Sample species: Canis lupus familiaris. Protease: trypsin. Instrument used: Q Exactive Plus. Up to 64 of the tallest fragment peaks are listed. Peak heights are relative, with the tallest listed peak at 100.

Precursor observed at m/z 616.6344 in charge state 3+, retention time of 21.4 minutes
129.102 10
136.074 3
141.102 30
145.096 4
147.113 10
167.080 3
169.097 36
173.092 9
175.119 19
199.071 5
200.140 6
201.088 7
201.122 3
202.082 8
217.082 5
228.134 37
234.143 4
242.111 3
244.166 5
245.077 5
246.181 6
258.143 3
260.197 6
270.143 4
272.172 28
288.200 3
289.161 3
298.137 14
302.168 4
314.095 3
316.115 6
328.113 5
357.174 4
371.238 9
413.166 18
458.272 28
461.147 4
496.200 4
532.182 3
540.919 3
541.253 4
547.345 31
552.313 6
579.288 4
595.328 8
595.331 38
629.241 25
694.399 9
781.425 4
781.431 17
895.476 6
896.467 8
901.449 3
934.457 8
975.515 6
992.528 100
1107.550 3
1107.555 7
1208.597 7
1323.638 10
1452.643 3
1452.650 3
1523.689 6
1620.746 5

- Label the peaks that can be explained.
  y1 175.119; y2 272.172; y3 371.238; y4 458.272; y5 595.331; y6 694.399; y7 781.431; y8 895.476; y9 992.528; y10 1107.555; y11 1208.597; y12 1323.638; b2 228.134; y5-18^2 289.161; a2 200.140; internal PA-28 141.102; internal PA 169.097; internal AE-28 173.092; internal DT-18 199.071; internal AE 201.088; internal NS 202.082; internal DT 217.082; internal ED 245.077; internal PAE 298.137; internal AED 316.115; internal PAED 413.166; internal PAEDTD 629.241

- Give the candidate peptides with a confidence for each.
  VQPAEDTDPNSVHSVPR
Confidence: high
Competing matches: none

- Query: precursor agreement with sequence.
  The error is +0.2 ppm, given a calculated m/z of 616.6343.